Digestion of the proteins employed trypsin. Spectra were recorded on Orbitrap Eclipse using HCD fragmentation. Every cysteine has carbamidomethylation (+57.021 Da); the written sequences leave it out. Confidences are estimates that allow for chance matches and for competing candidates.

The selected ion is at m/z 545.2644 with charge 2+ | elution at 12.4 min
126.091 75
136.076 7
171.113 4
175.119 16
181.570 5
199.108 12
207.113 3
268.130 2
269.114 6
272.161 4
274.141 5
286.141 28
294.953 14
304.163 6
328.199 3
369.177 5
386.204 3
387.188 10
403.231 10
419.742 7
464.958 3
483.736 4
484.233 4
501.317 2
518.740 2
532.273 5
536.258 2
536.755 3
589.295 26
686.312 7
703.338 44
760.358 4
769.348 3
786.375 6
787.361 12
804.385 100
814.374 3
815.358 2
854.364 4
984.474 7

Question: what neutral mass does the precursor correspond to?
It comes to 1088.514 Da, via (m/z − 1.00728) × 2.

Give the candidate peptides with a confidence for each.
DK[+42.0106]TNGEVER (95%)

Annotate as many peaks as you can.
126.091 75 immonium K(ac)-17
136.076 7 ?
171.113 4 ?
175.119 16 y1
181.570 5 ?
199.108 12 ?
207.113 3 ?
268.130 2 b2-18
269.114 6 b2-17
272.161 4 int. K[+42.0106]T
274.141 5 ?
286.141 28 b2
294.953 14 ?
304.163 6 y2
328.199 3 ?
369.177 5 b3-18
386.204 3 y3-17
387.188 10 b3
403.231 10 y3
419.742 7 ?
464.958 3 ?
483.736 4 ?
484.233 4 ?
501.317 2 ?
518.740 2 ?
532.273 5 y4
536.258 2 precursor-18^2+
536.755 3 precursor-17^2+
589.295 26 y5
686.312 7 y6-17
703.338 44 y6
760.358 4 ?
769.348 3 ?
786.375 6 ?
787.361 12 y7-17
804.385 100 y7
814.374 3 ?
815.358 2 ?
854.364 4 ?
984.474 7 ?

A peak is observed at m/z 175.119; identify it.
The ion observed at m/z 175.119 is y1. It represents the last residue (R), charge 1+.

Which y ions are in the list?
y1, y2, y3, y4, y5, y6 and y7.

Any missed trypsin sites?
Zero.

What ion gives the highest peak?
The m/z 804.385 peak is y7, meaning the last 7 residues (TNGEVER), charge 1+.